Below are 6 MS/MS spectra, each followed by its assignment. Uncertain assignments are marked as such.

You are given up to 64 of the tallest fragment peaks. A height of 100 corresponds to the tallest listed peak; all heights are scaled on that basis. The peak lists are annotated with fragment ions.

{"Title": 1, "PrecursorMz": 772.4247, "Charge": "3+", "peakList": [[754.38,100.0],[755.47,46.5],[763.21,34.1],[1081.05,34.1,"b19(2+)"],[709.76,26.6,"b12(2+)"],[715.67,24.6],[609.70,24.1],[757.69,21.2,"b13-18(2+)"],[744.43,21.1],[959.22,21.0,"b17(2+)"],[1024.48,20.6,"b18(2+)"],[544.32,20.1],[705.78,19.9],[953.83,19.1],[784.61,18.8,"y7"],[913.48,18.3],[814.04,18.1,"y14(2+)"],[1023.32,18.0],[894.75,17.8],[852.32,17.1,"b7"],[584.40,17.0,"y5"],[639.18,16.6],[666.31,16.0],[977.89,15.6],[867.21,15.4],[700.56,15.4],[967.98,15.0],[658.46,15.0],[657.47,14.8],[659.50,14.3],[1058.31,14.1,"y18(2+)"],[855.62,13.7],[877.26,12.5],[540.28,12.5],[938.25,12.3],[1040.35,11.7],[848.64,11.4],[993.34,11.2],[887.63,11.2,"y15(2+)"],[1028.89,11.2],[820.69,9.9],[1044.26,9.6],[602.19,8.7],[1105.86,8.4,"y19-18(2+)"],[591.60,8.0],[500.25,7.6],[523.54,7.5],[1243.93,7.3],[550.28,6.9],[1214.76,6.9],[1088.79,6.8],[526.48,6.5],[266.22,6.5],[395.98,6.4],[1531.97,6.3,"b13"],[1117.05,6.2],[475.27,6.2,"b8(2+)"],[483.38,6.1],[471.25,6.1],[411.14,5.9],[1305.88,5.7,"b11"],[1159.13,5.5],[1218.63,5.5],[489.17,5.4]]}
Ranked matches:
#1 SLPPFFYPLNELISIGQMIK[Label:13C(6)15N(2)] (highly likely)
Explained intensity: 25% | Source protein: Transcriptional regulator, GntR family protein (NWMN_1186, A0A0H3K8E7) | Neutral mass: 2314.252 Da

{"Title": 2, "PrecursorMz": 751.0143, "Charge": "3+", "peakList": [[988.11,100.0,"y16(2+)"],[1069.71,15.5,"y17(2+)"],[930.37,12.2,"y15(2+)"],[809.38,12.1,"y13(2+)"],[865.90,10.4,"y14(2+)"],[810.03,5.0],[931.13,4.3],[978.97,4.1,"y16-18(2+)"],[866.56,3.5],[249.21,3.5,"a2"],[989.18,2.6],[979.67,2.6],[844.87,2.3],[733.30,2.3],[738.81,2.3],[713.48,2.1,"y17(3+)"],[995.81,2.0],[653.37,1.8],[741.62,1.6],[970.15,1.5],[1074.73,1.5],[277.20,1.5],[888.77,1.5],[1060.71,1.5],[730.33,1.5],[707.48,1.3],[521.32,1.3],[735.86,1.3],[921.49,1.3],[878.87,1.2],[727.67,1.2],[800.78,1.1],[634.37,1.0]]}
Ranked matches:
#1 LYDEINEDEMTSEDYLK[Label:13C(6)15N(2)]K[Label:13C(6)15N(2)] (highly likely)
Explained intensity: 77% | Source protein: Uncharacterized protein (NWMN_1374, A0A0H3KCT4) | Neutral mass: 2250.021 Da

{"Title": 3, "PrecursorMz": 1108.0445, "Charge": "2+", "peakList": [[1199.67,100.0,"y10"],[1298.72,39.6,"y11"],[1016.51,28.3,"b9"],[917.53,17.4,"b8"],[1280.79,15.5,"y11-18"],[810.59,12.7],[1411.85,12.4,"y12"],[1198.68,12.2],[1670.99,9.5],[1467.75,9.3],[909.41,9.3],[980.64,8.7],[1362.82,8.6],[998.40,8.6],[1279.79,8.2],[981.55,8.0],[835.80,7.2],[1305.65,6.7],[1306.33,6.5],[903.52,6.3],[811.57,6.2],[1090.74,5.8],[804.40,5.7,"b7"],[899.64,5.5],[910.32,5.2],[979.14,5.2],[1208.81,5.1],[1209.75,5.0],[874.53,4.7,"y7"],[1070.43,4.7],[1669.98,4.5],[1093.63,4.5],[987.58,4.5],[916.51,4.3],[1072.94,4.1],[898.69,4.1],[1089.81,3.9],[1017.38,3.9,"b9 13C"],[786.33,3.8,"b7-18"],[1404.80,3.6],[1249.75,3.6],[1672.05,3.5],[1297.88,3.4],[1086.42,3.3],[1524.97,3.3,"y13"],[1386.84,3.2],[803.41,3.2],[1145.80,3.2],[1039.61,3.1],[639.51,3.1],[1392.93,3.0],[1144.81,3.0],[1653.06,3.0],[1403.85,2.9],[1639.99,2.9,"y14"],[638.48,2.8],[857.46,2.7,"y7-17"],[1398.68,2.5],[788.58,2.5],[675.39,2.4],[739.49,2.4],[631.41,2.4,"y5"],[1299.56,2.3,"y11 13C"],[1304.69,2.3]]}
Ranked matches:
#1 M[Oxidation]AEDIDLIVPEVNEPTFTR[Label:13C(6)15N(4)] (highly likely)
Explained intensity: 49% | Source protein: Aspartate-semialdehyde dehydrogenase (asd, A0A0H3KGC8) | Neutral mass: 2214.074 Da

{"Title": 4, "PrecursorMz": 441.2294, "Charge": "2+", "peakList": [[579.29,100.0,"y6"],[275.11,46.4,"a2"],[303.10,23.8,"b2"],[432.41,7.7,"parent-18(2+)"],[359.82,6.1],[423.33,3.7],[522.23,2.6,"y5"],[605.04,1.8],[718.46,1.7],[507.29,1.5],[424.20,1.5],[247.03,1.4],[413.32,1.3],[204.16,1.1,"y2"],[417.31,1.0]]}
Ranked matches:
#1 [Delta:H(2)C(2)]-YLGGFNGK (more likely than not)
Neutral mass: 880.444 Da

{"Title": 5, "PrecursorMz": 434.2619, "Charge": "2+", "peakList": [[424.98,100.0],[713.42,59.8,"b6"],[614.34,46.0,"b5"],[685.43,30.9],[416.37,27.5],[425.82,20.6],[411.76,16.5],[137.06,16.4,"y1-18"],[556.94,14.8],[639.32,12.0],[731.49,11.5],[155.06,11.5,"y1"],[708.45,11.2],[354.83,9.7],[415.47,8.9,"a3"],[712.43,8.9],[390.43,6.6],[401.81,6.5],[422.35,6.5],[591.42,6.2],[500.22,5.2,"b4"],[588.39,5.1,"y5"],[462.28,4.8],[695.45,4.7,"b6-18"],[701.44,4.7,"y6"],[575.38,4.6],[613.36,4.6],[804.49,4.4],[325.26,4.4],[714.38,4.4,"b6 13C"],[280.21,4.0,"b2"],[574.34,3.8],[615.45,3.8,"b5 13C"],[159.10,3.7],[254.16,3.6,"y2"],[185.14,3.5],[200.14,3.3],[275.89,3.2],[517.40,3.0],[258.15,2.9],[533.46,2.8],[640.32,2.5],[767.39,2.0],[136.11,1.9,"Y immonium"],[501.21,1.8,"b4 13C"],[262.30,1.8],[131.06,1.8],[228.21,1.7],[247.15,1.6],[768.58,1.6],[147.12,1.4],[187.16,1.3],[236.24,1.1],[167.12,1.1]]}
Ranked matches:
#1 R[Label:13C(6)15N(4)]LYGNVK[Label:13C(6)15N(2)] (almost certain)
Explained intensity: 34% | Source protein: Threonine--tRNA ligase (thrS, A6QHL6) | Neutral mass: 866.509 Da

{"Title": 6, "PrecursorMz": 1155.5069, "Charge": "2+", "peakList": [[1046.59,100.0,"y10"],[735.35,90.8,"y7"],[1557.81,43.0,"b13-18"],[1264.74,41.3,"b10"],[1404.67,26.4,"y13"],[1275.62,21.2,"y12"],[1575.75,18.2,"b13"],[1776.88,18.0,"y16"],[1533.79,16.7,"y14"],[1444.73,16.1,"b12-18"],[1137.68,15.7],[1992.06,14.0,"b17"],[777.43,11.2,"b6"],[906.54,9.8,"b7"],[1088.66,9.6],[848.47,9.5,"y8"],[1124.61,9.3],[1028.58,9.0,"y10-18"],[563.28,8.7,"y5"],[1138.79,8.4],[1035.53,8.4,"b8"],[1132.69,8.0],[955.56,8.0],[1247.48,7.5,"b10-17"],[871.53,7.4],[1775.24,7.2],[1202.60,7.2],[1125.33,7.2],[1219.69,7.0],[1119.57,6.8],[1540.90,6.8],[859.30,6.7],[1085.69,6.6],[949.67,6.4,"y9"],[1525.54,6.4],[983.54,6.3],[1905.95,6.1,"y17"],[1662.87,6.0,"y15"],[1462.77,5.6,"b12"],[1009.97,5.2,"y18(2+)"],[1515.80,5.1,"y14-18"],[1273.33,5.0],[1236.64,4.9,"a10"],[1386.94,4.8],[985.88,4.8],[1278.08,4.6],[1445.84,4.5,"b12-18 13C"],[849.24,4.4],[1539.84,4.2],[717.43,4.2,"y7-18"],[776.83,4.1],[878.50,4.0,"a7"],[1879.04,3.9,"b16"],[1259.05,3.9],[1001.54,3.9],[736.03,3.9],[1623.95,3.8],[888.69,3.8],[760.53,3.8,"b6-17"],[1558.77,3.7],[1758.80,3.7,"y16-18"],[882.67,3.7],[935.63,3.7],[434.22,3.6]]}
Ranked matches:
#1 [Carbamidomethyl]-AYLENEEEDNPTIGDMIGDK (about even)
Neutral mass: 2308.999 Da

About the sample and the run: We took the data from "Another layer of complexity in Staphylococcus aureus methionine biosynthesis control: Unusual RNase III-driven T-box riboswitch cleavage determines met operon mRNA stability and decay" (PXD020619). The sample was sourced from Staphylococcus aureus subsp. aureus str. Newman. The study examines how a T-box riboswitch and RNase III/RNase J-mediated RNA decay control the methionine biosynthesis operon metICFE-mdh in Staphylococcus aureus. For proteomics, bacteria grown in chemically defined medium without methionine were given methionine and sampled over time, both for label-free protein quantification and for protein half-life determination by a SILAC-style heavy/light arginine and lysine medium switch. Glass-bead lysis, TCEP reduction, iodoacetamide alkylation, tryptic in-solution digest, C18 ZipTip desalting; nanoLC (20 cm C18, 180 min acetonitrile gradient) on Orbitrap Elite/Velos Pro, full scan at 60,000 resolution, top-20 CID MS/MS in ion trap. The proteins underwent trypsin digestion. Fragments were measured at unit resolution, so match them within 0.5 m/z.